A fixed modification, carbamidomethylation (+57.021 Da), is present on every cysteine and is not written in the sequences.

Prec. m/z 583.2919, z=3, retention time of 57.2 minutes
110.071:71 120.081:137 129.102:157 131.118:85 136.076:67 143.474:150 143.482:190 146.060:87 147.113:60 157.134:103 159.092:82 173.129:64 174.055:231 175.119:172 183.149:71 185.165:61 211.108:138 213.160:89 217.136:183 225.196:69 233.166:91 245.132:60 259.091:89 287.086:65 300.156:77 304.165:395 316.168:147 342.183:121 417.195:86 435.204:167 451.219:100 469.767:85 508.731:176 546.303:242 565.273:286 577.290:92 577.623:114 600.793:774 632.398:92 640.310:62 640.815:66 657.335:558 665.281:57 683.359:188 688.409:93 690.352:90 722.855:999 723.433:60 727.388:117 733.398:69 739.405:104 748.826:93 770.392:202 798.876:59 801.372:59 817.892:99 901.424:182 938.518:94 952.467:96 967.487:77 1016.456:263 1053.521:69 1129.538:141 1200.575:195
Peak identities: 110.071 [imm(H)] | 159.092 [imm(W)] | 175.119 [y1] | 217.136 [internal-MI-CO] | 245.132 [internal-MI] | 300.156 [internal-ALD] | 304.165 [b2] | 316.168 [internal-MIA] | 342.183 [y6++] | 417.195 [b3-H2O] | 435.204 [b3] | 451.219 [y8++] | 508.731 [y9++] | 546.303 [y5] | 565.273 [y10++] | 577.290 [prec-H2O+++] | 577.623 [prec-NH3+++] | 600.793 [y11++] | 657.335 [y12++] | 683.359 [y6] | 722.855 [y13++] | 770.392 [y7] | 817.892 [y14++] | 901.424 [y8] | 1016.456 [y9] | 1129.538 [y10] | 1200.575 [y11]
Best hit: LW[Trp->Kynurenin]MIALDMSHGINSR
How sure: high, 90%
Runners-up: none
Modifications: oxidation to kynurenine on W2
Chemical formula: C75H122N22O22S2
Monoisotopic mass: 1746.8545 Da
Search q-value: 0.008
Observed mass: 1746.854 Da

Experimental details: Sample from Caenorhabditis elegans. Conditions of this sample: treatment: BS3 cross-linking; dose: 0.5 mM BS3; extract: in-gel trypsin digest of cross-linked bands. Protease: trypsin. Data were collected on Orbitrap Ascend.